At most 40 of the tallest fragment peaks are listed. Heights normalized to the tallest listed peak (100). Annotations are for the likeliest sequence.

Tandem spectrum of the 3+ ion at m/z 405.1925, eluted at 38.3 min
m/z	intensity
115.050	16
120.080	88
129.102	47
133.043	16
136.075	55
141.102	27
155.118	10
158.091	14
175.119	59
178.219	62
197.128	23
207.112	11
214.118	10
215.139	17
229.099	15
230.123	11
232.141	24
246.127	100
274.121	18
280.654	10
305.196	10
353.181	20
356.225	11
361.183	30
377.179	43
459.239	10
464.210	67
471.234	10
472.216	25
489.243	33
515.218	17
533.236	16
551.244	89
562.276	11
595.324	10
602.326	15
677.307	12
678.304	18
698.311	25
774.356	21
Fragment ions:
m/z 120.080: imm. F
m/z 133.043: a1+
m/z 158.091: y1-NH3+
m/z 175.119: y1+
m/z 246.127: a2+
m/z 274.121: b2+
m/z 377.179: y3+
m/z 464.210: y4+
m/z 533.236: y5-H2O+
m/z 551.244: y5+
m/z 698.311: y6+
Leading candidate: C[Carbamidomethyl]IK[GG]FSSSDR
Conf.: secure, 99%
Elemental formula: C49H80N16O18S; Monoisotopic mass: 1212.5557 Da; Precursor mass error: -0.0 ppm; Backbone bonds with an ion: 6 of 8; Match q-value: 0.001; Protein's organism: Homo sapiens; Observed mass: 1212.556 Da; Stretches of unproven order: C1-I2, S7-D8

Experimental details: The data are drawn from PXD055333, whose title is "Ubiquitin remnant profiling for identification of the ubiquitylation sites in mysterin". Derived from Homo sapiens. Peptides were generated by digestion with trypsin. The fragmentation method was HCD, and the measurements were made on Orbitrap Fusion Lumos.